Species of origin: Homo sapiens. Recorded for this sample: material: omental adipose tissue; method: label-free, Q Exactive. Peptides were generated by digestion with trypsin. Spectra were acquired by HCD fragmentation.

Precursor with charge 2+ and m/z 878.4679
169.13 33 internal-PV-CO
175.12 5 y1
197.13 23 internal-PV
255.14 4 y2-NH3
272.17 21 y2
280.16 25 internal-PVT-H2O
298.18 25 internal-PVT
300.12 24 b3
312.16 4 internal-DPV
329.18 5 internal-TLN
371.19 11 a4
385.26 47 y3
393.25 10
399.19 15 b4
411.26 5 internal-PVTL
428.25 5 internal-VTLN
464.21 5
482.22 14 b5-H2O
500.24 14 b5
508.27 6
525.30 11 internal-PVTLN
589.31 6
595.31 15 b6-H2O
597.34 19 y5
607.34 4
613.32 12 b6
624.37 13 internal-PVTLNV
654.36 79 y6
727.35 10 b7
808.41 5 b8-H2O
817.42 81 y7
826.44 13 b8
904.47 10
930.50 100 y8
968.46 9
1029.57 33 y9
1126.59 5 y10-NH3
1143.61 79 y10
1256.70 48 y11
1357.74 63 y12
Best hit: SDPVTLNVLYGPDLPR (more likely than not) / SN(+0.98)PVTLNVLYGPDLPR (less likely)
Another sequence also explains some of the peaks.
Observed mass: 1754.921 Da